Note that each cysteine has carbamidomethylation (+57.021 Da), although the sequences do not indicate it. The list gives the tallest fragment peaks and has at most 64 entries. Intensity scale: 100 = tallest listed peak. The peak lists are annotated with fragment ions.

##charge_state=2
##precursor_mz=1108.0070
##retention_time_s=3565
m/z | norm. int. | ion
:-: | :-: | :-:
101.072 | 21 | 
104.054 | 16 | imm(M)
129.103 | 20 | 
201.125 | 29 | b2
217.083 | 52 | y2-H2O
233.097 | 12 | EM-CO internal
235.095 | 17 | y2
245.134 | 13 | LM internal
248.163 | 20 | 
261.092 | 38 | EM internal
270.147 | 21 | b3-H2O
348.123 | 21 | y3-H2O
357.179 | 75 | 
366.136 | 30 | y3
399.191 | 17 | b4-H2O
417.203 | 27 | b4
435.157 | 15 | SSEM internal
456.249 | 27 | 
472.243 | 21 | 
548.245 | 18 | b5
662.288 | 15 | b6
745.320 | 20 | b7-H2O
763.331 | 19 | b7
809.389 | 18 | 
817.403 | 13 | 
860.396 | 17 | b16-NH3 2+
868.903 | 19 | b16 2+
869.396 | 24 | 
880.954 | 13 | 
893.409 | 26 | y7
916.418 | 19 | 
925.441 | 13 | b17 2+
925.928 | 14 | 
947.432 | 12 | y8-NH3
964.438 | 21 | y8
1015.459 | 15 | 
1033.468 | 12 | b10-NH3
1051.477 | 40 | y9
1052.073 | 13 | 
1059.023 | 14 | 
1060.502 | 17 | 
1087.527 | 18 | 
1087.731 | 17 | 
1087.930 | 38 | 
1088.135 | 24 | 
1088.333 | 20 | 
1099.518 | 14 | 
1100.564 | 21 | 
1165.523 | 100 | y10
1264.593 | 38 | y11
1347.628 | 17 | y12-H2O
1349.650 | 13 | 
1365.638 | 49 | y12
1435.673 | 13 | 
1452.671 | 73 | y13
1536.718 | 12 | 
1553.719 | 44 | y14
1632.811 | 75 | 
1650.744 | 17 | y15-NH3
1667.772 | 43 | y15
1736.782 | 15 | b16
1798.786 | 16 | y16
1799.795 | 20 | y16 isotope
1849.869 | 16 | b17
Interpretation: LSSEMNTSTVNSAREELMES - secure, 99%
Cleavages seen: 14 of 19 | Source protein: Lamin-B1 (LMNB1, P20700) | Residues: 277-296 | Taxon: Homo sapiens | Precursor neutral mass: 2213.999 Da | Residues the ladder does not order: L1-S2, S3-E4, R14-E16, E19-S20

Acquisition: Sample from Homo sapiens. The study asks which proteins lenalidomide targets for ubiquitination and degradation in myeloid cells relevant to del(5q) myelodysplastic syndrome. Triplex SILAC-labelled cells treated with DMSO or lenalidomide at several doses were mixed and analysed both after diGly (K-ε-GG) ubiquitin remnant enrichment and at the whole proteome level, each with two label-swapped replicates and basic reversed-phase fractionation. Ions fragmented via HCD.